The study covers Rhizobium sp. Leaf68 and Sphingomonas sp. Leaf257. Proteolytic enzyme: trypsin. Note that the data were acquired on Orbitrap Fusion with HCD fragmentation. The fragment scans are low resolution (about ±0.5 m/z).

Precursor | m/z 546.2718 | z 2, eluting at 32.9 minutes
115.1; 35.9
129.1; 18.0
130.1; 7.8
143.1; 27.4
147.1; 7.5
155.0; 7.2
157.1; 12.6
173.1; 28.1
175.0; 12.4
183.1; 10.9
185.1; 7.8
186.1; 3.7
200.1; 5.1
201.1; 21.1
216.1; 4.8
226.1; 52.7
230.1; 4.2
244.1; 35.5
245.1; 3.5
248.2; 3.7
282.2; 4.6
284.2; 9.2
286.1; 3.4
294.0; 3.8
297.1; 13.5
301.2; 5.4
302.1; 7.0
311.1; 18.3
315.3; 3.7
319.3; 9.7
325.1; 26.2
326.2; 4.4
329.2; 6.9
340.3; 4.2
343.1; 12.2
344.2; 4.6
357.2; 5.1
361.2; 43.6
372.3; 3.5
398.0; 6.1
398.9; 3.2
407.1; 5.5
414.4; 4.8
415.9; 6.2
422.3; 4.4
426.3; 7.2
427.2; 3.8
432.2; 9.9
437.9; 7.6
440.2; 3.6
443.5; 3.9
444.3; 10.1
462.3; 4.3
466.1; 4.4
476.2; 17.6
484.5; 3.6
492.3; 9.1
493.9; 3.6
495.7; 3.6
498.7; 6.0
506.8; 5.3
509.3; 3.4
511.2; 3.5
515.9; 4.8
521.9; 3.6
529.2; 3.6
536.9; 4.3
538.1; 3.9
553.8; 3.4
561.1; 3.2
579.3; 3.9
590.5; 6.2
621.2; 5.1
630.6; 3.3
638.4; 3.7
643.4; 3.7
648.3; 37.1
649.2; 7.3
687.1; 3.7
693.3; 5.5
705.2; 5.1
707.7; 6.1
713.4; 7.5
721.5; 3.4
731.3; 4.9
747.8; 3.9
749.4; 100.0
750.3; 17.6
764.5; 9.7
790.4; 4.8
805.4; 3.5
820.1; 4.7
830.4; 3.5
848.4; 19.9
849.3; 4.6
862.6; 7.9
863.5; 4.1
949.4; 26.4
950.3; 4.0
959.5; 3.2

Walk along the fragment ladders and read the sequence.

Neutral mass 1090.529 Da (precursor m/z 546.2718, 2+).

We read the y series from the C-terminus, starting from water plus a proton (19.018):
y1 175.0: +156.0 = R
y(n) 361.2: +186.2 = a gap (could be W, or A + D, or E + G, or S + V, in either order)
y(n) 476.2: +115.0 = D
y(n) 648.3: +172.1 = a gap (could be A + T, or D + G, in either order)
y(n) 749.4: +101.1 = T
y(n) 848.4: +99.0 = V
y(n) 949.4: +101.0 = T
Difference between MH+ and the last y ion: 142.1 = tentatively A + A

Here is the b series, read from the N-terminus and starting from a proton (1.007):
b(n) 143.1: +142.1 = tentatively A + A
b(n) 244.1: +101.0 = T
b(n) 444.3: +200.2 = a gap (could be A + E, or L/I + S, or T + V, in either order)

Combined: <gap 142.1>TVT<gap 172.1>D<gap 186.2>R. These steps give only the mass of each gap.

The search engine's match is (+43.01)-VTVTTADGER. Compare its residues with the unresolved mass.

The gap of 142.1 is (+43.01)-V, calculated 142.074.
The gap of 172.1 is TA, calculated 172.085.
The gap of 186.2 is GE, calculated 186.064.
Whole peptide: calculated 1090.525 Da, measured 1090.529.

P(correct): 90%
Fragment matches:
- y1, 175.0
- y3, 361.2
- y4, 476.2
- y6, 648.3
- y7, 749.4
- y8, 848.4
- y9, 949.4
- b1, 143.1
- b2, 244.1
- b4, 444.3
- y1-H2O, 157.1
- y5-H2O, 529.2
- b2-H2O, 226.1
- b4-H2O, 426.3
- b7-H2O, 713.4
- a1, 115.1
- a2, 216.1
- a3, 315.3
- b3-H2O or y6^2+, 325.1
- b3 or y3-H2O, 343.1
- y6 isotope, 649.2
- y7 isotope, 750.3
- y8 isotope, 849.3
- y9 isotope, 950.3